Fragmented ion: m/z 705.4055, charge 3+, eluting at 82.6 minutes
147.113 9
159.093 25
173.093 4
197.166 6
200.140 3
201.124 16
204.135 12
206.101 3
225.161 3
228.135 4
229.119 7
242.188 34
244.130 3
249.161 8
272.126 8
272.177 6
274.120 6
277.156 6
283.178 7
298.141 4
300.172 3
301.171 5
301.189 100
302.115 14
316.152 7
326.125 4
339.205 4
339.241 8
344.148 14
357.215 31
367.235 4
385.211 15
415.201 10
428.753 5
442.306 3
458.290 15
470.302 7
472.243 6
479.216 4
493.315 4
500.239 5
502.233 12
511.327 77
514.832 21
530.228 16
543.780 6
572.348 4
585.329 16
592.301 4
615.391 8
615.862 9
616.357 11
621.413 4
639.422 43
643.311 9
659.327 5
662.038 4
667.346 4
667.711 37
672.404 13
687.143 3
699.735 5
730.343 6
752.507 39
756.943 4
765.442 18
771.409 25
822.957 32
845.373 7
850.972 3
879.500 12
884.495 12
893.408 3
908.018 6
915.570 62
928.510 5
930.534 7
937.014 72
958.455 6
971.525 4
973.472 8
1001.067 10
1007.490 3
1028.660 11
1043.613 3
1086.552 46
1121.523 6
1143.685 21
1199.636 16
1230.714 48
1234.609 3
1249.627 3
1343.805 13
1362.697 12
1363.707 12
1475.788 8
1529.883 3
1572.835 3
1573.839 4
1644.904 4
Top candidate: IKDIDWLSDIYLKPLPGK (0.50); LKDIDWLSDIYLKPLPGK (0.50)
Mass alone cannot separate the I and L versions.
Annotation (top candidate): [(147.113, "y1"), (204.135, "y2"), (301.189, "y3"), (511.327, "y5"), (639.422, "y6"), (752.507, "y7"), (915.570, "y8"), (458.290, "y8²⁺"), (1028.660, "y9"), (514.832, "y9²⁺"), (1143.685, "y10"), (572.348, "y10²⁺"), (1230.714, "y11"), (615.862, "y11²⁺"), (1343.805, "y12"), (672.404, "y12²⁺"), (1529.883, "y13"), (765.442, "y13²⁺"), (1644.904, "y14"), (822.957, "y14²⁺"), (879.500, "y15²⁺"), (937.014, "y16²⁺"), (1001.067, "y17²⁺"), (667.711, "y17³⁺"), (242.188, "b2"), (357.215, "b3"), (470.302, "b4"), (585.329, "b5"), (771.409, "b6"), (884.495, "b7"), (971.525, "b8"), (1086.552, "b9"), (543.780, "b9²⁺"), (1199.636, "b10"), (1362.697, "b11"), (1475.788, "b12"), (850.972, "b14²⁺"), (283.178, "y3-H2O"), (225.161, "b2-NH3"), (339.205, "b3-H2O"), (442.306, "a4"), (699.735, "parent-NH3³⁺"), (201.124, "int. LS"), (229.119, "int. DI"), (244.130, "int. KD"), (249.161, "int. IY-CO"), (272.177, "int. WL-CO"), (274.120, "int. DW-CO"), (277.156, "int. IY"), (298.141, "int. LSD-H2O"), (300.172, "int. WL"), (302.115, "int. DW"), (316.152, "int. LSD"), (339.241, "int. LKP"), (344.148, "int. DID"), (415.201, "int. IDW"), (472.243, "int. KDID"), (479.216, "int. SDIY"), (502.233, "int. DWLS"), (530.228, "int. DIDW"), (159.093, "imm(W)"), (1363.707, "b11 isotope")]

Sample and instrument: The enzyme used for digestion was trypsin. The peptide ions were fragmented by HCD; the mass spectrometer was Q Exactive.